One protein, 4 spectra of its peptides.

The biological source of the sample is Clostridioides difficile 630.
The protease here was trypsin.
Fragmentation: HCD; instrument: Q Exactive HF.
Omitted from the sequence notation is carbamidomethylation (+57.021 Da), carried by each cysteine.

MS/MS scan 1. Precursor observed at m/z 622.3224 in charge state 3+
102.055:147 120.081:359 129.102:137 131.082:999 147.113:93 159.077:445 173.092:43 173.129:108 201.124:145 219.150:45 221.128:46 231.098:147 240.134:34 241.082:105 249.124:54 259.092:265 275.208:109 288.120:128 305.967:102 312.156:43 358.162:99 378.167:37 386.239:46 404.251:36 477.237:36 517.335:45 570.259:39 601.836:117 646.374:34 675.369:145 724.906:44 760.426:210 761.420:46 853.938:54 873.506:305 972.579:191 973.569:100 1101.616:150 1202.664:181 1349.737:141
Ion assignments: [(102.055, "imm. E"), (120.081, "imm. F"), (129.102, "y(1)-H2O"), (131.082, "a(2)"), (147.113, "y(1)"), (159.077, "b(2)"), (221.128, "int(FT-CO)"), (231.098, "int(TE)"), (241.082, "int(EE-H2O)"), (249.124, "int(FT)"), (259.092, "int(EE)"), (275.208, "y(2)"), (288.120, "b(3)"), (358.162, "int(EEV)"), (378.167, "int(FTE)"), (386.239, "y(3)-H2O"), (404.251, "y(3)"), (477.237, "int(EVFT)"), (517.335, "y(4)"), (601.836, "y(10)²⁺"), (646.374, "y(5)"), (675.369, "y(11)²⁺"), (724.906, "y(12)²⁺"), (760.426, "y(6)"), (873.506, "y(7)"), (972.579, "y(8)"), (1101.616, "y(9)"), (1202.664, "y(10)"), (1349.737, "y(11)")]
Call: SAEEVFTEVLNEIEKK
How sure: 99%

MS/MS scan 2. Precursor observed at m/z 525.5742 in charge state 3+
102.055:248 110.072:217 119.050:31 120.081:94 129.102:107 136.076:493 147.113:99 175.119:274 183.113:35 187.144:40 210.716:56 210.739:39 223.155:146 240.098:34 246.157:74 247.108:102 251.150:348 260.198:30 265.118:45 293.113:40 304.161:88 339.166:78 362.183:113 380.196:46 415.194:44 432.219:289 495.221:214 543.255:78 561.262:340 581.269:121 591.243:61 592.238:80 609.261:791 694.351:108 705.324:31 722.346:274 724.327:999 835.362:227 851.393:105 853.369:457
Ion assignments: [(102.055, "imm. E"), (110.072, "imm. H"), (136.076, "imm. Y"), (175.119, "y(1)"), (223.155, "a(2)"), (251.150, "b(2)"), (265.118, "int(EY-CO)"), (293.113, "int(EY)"), (304.161, "y(2)"), (362.183, "b(3)-H2O"), (380.196, "b(3)"), (415.194, "y(3)-NH3"), (432.219, "y(3)"), (495.221, "b(4)"), (543.255, "y(4)-H2O"), (561.262, "y(4)"), (581.269, "a(5)"), (592.238, "b(5)-NH3"), (609.261, "b(5)"), (694.351, "a(6)"), (705.324, "b(6)-NH3"), (722.346, "b(6)"), (724.327, "y(5)"), (835.362, "y(6)-H2O"), (851.393, "b(7)"), (853.369, "y(6)")]
Call: HLEDNIEYEQER
How sure: 99%

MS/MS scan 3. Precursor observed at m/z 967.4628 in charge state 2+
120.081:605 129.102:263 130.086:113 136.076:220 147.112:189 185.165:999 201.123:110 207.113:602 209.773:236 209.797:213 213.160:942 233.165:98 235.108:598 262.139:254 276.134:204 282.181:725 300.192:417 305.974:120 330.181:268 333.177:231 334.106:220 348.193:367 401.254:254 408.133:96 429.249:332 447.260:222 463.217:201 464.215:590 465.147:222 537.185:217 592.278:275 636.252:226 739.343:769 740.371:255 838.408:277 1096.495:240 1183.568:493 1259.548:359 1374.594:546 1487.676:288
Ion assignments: [(120.081, "imm. F"), (129.102, "y(1)-H2O"), (130.086, "y(1)-NH3"), (136.076, "imm. Y"), (147.112, "y(1)"), (185.165, "a(2)"), (201.123, "int(LS)"), (207.113, "int(SF-CO)"), (213.160, "b(2)"), (235.108, "int(SF)"), (262.139, "y(2)"), (276.134, "int(FQ)"), (282.181, "b(3)-H2O"), (300.192, "b(3)"), (330.181, "int(LSF-H2O)"), (333.177, "y(3)"), (348.193, "int(LSF)"), (429.249, "b(4)-H2O"), (447.260, "b(4)"), (463.217, "int(SFID)"), (464.215, "y(4)"), (537.185, "int(DYEE)"), (592.278, "y(5)"), (739.343, "y(6)"), (838.408, "y(7)"), (1096.495, "y(9)"), (1259.548, "y(10)"), (1374.594, "y(11)"), (1487.676, "y(12)")]
Call: VLSFIDYEEVFQMADK
How sure: 99%

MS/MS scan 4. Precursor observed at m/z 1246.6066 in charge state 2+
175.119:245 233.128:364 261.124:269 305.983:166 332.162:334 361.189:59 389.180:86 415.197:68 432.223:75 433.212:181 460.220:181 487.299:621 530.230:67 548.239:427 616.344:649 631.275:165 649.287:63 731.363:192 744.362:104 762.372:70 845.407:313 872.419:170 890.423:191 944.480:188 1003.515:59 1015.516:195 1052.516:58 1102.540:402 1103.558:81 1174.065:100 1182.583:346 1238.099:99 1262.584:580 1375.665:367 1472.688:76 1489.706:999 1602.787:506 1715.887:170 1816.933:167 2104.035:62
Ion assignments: [(175.119, "y(1)"), (233.128, "int(PY-CO)"), (261.124, "int(PY)"), (332.162, "int(APY)"), (361.189, "a(4)"), (389.180, "b(4)"), (432.223, "a(5)"), (433.212, "int(PYAT)"), (460.220, "b(5)"), (487.299, "y(4)"), (548.239, "int(PYATD)"), (616.344, "y(5)"), (649.287, "int(PYATDT)"), (731.363, "y(6)"), (845.407, "y(7)"), (872.419, "b(9)-H2O"), (890.423, "b(9)"), (944.480, "y(8)"), (1003.515, "b(10)"), (1015.516, "y(9)"), (1052.516, "y(19)²⁺"), (1102.540, "y(10)"), (1174.065, "y(21)-NH3²⁺"), (1182.583, "y(21)²⁺"), (1238.099, "parent-NH3²⁺"), (1262.584, "y(11)"), (1375.665, "y(12)"), (1472.688, "y(13)-NH3"), (1489.706, "y(13)"), (1602.787, "y(14)"), (1715.887, "y(15)"), (1816.933, "y(16)"), (2104.035, "y(19)")]
Call: GAPYATDTLINLCSAVNDEPSKR
How sure: 99%

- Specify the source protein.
  Aspartokinase (dapG, Q18BI5).

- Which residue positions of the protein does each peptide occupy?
  GAPYATDTLINLCSAVNDEPSKR (49-71), VLSFIDYEEVFQMADK (198-213), HLEDNIEYEQER (254-265), SAEEVFTEVLNEIEKK (284-299).

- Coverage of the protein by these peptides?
  67 of 407 residues, which is 16%.